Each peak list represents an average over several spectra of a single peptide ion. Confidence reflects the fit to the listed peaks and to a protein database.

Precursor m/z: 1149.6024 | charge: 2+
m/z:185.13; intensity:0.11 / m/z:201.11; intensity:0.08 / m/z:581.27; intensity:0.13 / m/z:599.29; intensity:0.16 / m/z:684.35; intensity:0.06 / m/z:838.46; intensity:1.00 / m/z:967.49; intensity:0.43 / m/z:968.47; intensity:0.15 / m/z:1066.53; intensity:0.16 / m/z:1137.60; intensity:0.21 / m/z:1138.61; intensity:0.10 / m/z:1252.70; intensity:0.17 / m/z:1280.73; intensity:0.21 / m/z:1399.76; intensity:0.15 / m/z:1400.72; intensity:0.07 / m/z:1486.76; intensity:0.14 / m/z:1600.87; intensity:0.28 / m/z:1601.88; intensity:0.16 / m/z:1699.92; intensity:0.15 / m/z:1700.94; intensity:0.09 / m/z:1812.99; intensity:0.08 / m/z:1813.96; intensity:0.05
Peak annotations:
- 684.35: y6
- 838.46: y8 +PG
- 967.49: y9 +E
- 1066.53: y10 +V
- 1137.60: y11 +A
- 1252.70: y12 +D
- 1399.76: y13 +F
- 1486.76: y14 +S
- 1600.87: y15 +N
- 1699.92: y16 +V
- 1812.99: y17 +L
- 201.11: b2 +EA
- 599.29: b6
- 581.27: b6-H2O
- 968.47: y9 M+1
- 1138.61: y11 M+1
- 1400.72: y13 M+1
- 1601.88: y15 M+1
- 1700.94: y16 M+1
- 1813.96: y17 M+1
Candidate peptides:
  EATAILVNSFDAVEPGPAEVLR (confidence 0.99)
Elemental formula: C102H164N26O34
Calculated mass: 2297.1903 Da
Share of listed intensity explained: 92%
Order not fixed by the main ion series: E1-A2, T3-I5, P15-G16, P17-R22

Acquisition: The sample analysed here came from Zea mays. Fragmentation was done with HCD. Fragment m/z values are accurate only to about 0.5.